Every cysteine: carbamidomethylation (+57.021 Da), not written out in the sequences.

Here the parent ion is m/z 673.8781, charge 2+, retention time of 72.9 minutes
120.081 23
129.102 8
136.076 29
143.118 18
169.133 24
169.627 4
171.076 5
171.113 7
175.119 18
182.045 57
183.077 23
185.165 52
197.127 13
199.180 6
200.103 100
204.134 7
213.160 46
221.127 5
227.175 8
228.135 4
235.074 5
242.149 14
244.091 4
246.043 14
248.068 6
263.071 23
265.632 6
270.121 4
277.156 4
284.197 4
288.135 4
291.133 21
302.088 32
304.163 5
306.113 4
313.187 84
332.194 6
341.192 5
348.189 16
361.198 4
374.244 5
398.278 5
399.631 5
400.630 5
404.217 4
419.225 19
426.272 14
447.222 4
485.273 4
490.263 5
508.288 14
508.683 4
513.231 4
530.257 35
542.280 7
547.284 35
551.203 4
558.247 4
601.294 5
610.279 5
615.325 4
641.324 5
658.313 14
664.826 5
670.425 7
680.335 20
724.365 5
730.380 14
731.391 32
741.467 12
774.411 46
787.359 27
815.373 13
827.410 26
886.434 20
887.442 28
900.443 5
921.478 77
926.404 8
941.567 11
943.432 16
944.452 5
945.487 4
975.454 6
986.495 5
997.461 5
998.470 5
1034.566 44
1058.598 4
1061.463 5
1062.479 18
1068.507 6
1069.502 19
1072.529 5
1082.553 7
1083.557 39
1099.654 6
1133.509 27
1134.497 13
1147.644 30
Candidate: AQLLFVQGAAGSGK
Reliability: very likely, 90%
Next best: none found
PTMs: none; Elemental formula: C60H99N17O18; Calculated monoisotopic mass: 1345.7354 Da; Intensity explained: 38%; Bond coverage: 9 of 13; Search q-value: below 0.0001; Protein: ATP-dependent DNA helicase (BSQ49_01095, A0A3S6QM28); Species: Liquorilactobacillus hordei; Neutral mass: 1345.742 Da; Order taken from the database: A1-Q2, V6-Q7, G11-S12, G13-K14
Assignments: 200.103 = b2, 313.187 = b3, 921.478 = y10, 774.411 = y9, 1034.566 = y11, 530.257 = y7-17, 547.284 = y7, 1147.644 = y12, 120.081 = Imm-F, 183.077 = b2-17, 419.225 = y5, 348.189 = y4, 658.313 = y8-17, 426.272 = b4, 129.102 = y1-18, 204.134 = y2, 265.632 = y7-17^2, 490.263 = y6, 398.278 = a4, 374.244 = int(LLF)

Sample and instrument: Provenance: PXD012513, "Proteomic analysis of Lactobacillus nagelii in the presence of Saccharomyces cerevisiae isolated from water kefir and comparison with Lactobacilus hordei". Experimental condition: organism: Liquorilactobacillus hordei; strain: TMW 1.1822; material: whole culture cells; treatment: none (single culture); time: 10 hour; medium: water kefir medium. Protease for the digest: trypsin. Precursors were fragmented using HCD; instrument: Q Exactive HF.